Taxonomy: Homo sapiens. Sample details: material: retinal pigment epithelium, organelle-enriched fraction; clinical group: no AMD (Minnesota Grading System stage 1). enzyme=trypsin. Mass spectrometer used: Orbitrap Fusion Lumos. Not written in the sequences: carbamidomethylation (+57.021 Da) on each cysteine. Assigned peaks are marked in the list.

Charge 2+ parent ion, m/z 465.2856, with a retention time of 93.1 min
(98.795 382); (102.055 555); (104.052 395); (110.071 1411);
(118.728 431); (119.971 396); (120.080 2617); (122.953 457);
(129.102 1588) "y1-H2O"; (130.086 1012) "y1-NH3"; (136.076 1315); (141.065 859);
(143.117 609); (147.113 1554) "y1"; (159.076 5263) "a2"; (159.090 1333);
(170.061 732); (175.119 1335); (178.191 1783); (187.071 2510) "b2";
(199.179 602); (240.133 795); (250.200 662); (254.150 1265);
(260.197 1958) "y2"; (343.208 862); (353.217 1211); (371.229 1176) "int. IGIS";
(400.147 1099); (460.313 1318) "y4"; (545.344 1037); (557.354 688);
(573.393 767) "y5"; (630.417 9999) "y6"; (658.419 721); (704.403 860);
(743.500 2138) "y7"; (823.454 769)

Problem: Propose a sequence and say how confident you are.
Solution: DAIGISLLK
Est. probability: 99%
Competing matches: n/a